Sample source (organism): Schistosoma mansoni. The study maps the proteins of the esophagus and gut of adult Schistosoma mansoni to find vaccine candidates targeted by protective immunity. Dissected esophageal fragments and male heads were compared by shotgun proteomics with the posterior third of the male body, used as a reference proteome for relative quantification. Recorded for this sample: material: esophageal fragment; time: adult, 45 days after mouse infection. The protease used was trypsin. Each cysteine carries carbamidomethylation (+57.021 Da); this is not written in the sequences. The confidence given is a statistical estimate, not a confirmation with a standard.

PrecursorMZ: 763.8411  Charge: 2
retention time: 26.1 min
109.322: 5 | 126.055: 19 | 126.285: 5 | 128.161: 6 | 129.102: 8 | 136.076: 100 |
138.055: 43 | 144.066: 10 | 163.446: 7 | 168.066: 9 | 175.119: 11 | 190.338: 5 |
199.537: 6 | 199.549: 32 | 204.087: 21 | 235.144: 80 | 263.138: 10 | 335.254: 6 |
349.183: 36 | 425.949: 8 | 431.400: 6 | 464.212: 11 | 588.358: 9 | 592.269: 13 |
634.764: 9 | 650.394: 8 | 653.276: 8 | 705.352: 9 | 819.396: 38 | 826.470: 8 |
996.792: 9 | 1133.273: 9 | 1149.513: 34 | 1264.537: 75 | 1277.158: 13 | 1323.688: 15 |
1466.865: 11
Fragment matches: imm Y 136.076 | y1 175.119 | a2 235.144 | b2 263.138 | y3 349.183 | y4 464.212 | y5 592.269 | y6 705.352 | y7 819.396 | y10 1149.513 | y11 1264.537
Peptide matches: {"YVDSNENLQDSSR": 0.99}
Mods: none | Elemental formula: C61H95N19O27 | Monoisotopic mass: 1525.6645 Da | Error: +2.1 ppm | Bonds covered: 8 of 12 | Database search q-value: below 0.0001